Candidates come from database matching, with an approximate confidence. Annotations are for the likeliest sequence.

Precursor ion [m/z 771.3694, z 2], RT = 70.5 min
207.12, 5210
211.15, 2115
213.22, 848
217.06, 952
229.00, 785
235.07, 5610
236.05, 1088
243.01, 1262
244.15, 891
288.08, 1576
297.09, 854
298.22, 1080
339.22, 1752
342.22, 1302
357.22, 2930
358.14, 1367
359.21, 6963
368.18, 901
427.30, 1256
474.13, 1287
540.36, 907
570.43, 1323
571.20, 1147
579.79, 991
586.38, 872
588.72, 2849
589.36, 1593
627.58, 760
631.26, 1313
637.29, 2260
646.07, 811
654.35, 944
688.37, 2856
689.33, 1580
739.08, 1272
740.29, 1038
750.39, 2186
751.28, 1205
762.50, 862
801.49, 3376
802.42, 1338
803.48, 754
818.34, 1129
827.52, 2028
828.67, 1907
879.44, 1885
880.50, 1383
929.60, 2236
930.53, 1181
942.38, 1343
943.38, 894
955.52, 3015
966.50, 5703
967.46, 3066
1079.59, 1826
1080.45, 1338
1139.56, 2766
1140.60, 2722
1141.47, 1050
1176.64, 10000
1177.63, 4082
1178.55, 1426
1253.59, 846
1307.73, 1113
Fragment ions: {"207.12": "a2", "217.06": "b2-H2O", "235.07": "b2", "342.22": "y3-NH3", "359.21": "y3", "474.13": "y4", "540.36": "y9++", "637.29": "y5", "654.35": "y11++", "750.39": "y6", "751.28": "y6 isotope", "762.50": "p-H2O++", "879.44": "y7", "966.50": "y8", "967.46": "y8 isotope", "1079.59": "y9", "1080.45": "y9 isotope", "1176.64": "y10", "1177.63": "y10 isotope", "1307.73": "y11"}
Putative peptide: SFMPLSELYDPSR, 0.99
Chemical formula: C69H104N16O22S | Mass error: +0.7 ppm | Intensity explained: 47% | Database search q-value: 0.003 | Precursor neutral mass: 1540.724 Da | Specificity: one end was not made by the enzyme | Residues the ladder does not order: S1-F2, P11-R13

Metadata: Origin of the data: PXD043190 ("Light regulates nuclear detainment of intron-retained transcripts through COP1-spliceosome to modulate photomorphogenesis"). Sample from Arabidopsis thaliana. Sample conditions: genotype: DCS5 overexpression (YFP tag); treatment: immunoprecipitation bait DCS5 (YFP tag). Proteins were subjected to digestion with trypsin. For these measurements the instrument was Orbitrap Fusion and fragmentation was done by HCD. Fragment m/z values are accurate only to about 0.5.